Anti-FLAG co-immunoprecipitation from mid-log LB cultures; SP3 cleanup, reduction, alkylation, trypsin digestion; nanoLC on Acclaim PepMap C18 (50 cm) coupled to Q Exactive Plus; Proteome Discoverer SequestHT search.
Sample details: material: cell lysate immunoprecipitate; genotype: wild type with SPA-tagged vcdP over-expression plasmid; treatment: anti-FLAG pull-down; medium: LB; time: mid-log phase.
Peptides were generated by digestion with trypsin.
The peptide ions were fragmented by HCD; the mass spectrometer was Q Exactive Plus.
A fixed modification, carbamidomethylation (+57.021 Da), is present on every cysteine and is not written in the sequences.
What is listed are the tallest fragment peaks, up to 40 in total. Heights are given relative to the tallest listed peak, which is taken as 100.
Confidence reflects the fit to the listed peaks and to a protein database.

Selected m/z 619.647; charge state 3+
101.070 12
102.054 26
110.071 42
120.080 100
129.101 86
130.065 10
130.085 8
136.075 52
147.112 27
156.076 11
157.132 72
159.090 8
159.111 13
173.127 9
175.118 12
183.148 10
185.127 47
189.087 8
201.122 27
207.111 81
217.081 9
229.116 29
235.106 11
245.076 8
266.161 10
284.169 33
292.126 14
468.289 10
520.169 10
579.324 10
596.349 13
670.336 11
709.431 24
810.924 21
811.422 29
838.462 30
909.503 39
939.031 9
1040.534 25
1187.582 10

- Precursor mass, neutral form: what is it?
  1855.919 Da, the result of (m/z minus 1.00728) times 3.

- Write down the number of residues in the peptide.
  16 residues long.

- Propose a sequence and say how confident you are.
  - LAIDEQM[+15.9949]MAEIQALHK [85%]
- LAIDEQMM[+15.9949]AEIQALHK [10%]
The peaks do not settle the modification site.

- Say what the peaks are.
  y1 = 147.11, y2 = 284.17, y4 = 468.29, y5 = 596.35, y6 = 709.43, y8 = 909.50, y10 = 1187.58, b2 = 185.13, b6 = 670.34, y1-18 = 129.10, y1-17 = 130.09, y2-18 = 266.16, y5-17 = 579.32, a2 = 157.13, internal DEQM[+15.9949] = 520.17, imm. Q = 101.07, imm. E = 102.05, imm. H = 110.07

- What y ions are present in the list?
  y1, y2, y4, y5, y6, y8 and y10.

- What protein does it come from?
  Signal recognition particle protein (ffh, Q9KUG1), residues 195 to 210.

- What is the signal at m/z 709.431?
  What appears at m/z 709.431 is y6, namely the last 6 residues (IQALHK), charge 1+.

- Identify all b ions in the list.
  b2 and b6.